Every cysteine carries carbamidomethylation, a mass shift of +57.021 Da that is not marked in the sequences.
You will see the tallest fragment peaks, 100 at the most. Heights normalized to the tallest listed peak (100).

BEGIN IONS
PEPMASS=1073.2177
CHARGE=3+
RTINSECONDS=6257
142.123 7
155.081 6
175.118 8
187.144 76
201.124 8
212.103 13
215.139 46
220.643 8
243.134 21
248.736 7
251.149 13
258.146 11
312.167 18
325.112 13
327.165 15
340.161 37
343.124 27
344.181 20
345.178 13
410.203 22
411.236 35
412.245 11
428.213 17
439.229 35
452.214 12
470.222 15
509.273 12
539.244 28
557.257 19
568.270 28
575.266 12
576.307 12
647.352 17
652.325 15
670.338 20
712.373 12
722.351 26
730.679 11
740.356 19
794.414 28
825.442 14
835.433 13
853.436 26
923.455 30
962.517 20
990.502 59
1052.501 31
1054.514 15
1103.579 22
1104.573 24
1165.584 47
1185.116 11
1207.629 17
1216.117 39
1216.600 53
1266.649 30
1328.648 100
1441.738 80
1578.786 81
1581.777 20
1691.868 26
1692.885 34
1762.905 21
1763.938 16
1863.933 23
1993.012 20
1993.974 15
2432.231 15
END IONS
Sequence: TLESGSIVPGGGAVETALHIYLEEFAGTVGSR, probability 99%
Modifications: none; Molecular formula: C142H225N37O48; Monoisotopic mass: 3216.6303 Da; Backbone bonds with an ion: 18 of 31; Taxon: Madurella mycetomatis; Precursor neutral mass: 3216.631 Da; Stretches of unproven order: T1-L2, S4-S6, I7-V8, P9-V14, G27-S31
Fragment matches:
155.081: internal PG
175.118: y1
187.144: a2
201.124: internal SI
212.103: internal PGG
215.139: b2
243.134: internal LE
251.149: internal LH
258.146: internal GSI
340.161: internal PGGGA
344.181: b3
345.178: internal SGSI
439.229: internal PGGGAV
470.222: b5-H2O
557.257: b6-H2O
575.266: b6
576.307: y6
647.352: y7
670.338: b7-H2O
712.373: y13-H2O²⁺
794.414: y8
923.455: y9
1052.501: y10
1165.584: y11
1207.629: b14-H2O
1216.117: y24²⁺
1328.648: y12
1441.738: y13
1578.786: y14
1691.868: y15
1692.885: y15 13C
1762.905: y16
1863.933: y17
1993.012: y18

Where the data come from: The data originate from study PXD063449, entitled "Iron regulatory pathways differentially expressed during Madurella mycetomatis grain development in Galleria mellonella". The biological material was derived from Madurella mycetomatis. Sample details: strain: MM55; material: mycelia; treatment: iron limitation; time: 7 days; medium: iron-deplete yeast nitrogen base with glucose and glutamine, pH 6.5; extract: SDS lysate, FASP tryptic digest. The peptides result from digestion with trypsin. Peptides were fragmented with HCD and the spectra were recorded on Q Exactive.